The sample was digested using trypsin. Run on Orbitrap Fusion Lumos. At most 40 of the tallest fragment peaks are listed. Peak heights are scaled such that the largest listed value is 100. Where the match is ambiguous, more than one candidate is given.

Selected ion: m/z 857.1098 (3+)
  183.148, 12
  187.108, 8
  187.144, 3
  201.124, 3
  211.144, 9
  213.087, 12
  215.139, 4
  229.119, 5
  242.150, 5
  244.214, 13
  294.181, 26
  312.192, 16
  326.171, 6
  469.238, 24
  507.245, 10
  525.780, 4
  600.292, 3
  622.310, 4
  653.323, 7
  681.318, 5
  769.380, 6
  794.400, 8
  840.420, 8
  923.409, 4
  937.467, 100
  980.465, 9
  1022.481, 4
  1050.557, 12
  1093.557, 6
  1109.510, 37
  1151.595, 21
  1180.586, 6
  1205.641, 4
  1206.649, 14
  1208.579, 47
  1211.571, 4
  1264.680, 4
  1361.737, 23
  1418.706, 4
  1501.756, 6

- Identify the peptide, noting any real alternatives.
  1) SVEIDHLGEEVPLTLPAFHFYR (almost certain)

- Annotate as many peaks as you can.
  internal PL-CO at 183.148 | b2 at 187.108 | internal LT-CO at 187.144 | internal VE-CO at 201.124 | internal PL at 211.144 | internal LT at 215.139 | internal VE at 229.119 | internal PLT-H2O at 294.181 | internal PLT at 312.192 | internal EVP at 326.171 | y7 2+ at 469.238 | y8 2+ at 525.780 | internal PAFHF at 600.292 | y4 at 622.310 | b12 2+ at 653.323 | b6 at 681.318 | y5 at 769.380 | b7 at 794.400 | y6 at 840.420 | y7 at 937.467 | b9 at 980.465 | y8 at 1050.557 | b10 at 1109.510 | y9 at 1151.595 | a11 at 1180.586 | b11 at 1208.579 | y10 at 1264.680 | y11 at 1361.737 | b13 at 1418.706 | b14-H2O at 1501.756

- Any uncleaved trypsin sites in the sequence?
  No site was missed.

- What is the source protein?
  Twinfilin (EHI_186770, C4LVP4), residues 224 to 245.